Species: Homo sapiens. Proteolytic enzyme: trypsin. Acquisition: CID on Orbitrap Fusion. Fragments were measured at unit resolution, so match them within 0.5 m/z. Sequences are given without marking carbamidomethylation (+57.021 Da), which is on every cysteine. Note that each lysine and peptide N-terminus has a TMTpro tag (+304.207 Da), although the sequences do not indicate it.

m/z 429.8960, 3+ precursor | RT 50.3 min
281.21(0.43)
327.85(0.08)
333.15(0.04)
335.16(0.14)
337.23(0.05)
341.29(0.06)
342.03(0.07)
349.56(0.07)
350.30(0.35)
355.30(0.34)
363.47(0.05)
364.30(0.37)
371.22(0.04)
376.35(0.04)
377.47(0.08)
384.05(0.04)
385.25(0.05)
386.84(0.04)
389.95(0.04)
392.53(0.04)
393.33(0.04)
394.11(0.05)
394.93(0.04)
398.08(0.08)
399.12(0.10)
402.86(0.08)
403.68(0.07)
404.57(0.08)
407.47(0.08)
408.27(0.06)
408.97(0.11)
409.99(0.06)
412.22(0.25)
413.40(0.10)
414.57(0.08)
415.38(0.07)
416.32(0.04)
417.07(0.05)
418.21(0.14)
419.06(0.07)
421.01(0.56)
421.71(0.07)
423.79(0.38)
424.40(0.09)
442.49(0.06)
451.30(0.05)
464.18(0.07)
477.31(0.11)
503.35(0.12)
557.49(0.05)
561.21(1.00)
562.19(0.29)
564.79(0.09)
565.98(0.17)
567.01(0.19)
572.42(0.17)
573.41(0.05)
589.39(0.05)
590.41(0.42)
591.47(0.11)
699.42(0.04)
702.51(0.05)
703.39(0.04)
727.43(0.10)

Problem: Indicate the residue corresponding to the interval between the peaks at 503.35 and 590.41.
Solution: A gap of 87.06 fits serine (S), residue mass 87.03.

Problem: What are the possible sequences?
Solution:
* VVSHPECR: secure, 99%

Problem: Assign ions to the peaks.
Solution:
m/z 281.21: y4²⁺
m/z 335.16: y2
m/z 355.30: b4-H2O²⁺
m/z 364.30: b4²⁺
m/z 464.18: y3
m/z 477.31: b6²⁺
m/z 503.35: b2
m/z 561.21: y4
m/z 562.19: y4 M+1
m/z 572.42: b3-H2O
m/z 573.41: b3-H2O M+1
m/z 590.41: b3
m/z 591.47: b3 M+1
m/z 727.43: b4

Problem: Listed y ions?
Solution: y2, y3 and y4.

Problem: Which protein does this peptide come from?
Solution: Rac GTPase-activating protein 1 (RACGAP1, Q9H0H5), residues 321 to 328.

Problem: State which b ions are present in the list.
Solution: b2, b3, b4 and b6.

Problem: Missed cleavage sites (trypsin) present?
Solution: No site was missed.